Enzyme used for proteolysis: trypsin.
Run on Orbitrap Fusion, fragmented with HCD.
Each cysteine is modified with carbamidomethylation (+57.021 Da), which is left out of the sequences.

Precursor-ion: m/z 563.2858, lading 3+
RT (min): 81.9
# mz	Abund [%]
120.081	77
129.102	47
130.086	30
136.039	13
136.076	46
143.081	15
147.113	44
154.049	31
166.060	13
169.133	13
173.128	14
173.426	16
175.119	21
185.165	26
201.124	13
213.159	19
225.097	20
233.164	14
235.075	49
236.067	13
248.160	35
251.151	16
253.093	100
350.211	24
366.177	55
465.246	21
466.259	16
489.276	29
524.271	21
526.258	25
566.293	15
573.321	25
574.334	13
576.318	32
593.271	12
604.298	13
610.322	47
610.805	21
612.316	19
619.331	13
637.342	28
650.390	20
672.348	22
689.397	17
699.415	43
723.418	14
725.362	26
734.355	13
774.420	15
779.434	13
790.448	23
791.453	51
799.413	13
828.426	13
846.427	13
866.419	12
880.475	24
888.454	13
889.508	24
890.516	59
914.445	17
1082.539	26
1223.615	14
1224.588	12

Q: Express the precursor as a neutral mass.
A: 1686.836 Da, from (m/z − 1.00728) × 3.

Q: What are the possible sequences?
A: DHLVTAYNHLFETK (99%)

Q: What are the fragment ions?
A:
253.093: b2
120.081: Imm-F
366.177: b3
129.102: y1-H2O
136.076: Imm-Y
147.113: y1
248.160: y2
130.086: y1-NH3
637.342: b6
526.258: b9^2
465.246: b4
524.271: y4
225.097: a2
612.316: y10^2
914.445: b8
566.293: b5
774.420: y6
1223.615: y10
619.331: b6-H2O
888.454: y7

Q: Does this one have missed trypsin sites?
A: No, none.

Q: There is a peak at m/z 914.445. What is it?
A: m/z 914.445 is assigned as b8, that is, the first 8 residues (DHLVTAYN), charge 1+.

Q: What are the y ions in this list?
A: y1, y2, y4, y6, y7 and y10.

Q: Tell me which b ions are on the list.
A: b2, b3, b4, b5, b6, b8 and b9.